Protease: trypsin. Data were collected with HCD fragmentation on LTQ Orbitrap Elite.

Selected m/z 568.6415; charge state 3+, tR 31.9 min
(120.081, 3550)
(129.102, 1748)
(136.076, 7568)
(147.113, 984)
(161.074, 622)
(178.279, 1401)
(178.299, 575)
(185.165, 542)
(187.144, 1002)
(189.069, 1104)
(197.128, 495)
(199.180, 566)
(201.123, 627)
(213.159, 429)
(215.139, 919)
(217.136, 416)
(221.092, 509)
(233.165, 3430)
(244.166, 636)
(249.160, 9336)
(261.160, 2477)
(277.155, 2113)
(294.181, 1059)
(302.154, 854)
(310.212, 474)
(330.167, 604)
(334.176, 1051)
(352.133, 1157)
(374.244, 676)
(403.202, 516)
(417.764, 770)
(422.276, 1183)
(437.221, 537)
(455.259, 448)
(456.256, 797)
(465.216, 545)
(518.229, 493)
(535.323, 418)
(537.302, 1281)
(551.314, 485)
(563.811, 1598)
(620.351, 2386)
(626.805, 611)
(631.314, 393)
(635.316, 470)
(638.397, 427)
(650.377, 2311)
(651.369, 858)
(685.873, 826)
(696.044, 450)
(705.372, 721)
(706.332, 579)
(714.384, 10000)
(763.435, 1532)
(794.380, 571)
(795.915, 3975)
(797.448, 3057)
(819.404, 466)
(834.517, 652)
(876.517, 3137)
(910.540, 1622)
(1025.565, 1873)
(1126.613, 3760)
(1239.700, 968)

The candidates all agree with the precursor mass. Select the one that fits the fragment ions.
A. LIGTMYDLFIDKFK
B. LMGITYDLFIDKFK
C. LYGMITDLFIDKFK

C - LYGMITDLFIDKFK.

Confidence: 99%
Fragment ions:
y(1) 147.113
y(2) 294.181
y(3) 422.276
y(4) 537.302
y(6) 797.448
y(7) 910.540
y(8) 1025.565
y(9) 1126.613
y(9)(2+) 563.811
y(10) 1239.700
y(10)(2+) 620.351
y(11)(2+) 685.873
y(12)(2+) 714.384
y(13)(2+) 795.915
b(2) 277.155
b(3) 334.176
b(4) 465.216
b(7) 794.380
y(1)-18 129.102
y(12)-18(2+) 705.372
a(2) 249.160
a(4) 437.221
int. GM-28 161.074
int. IT-28 187.144
int. GM 189.069
int. IT-18 197.128
int. IT 215.139
int. YG 221.092
int. LF-28 233.165
int. LF 261.160
int. GMI 302.154
int. ITD 330.167
int. YGM 352.133
int. LFI 374.244
int. GMIT 403.202
F immonium 120.081
Y immonium 136.076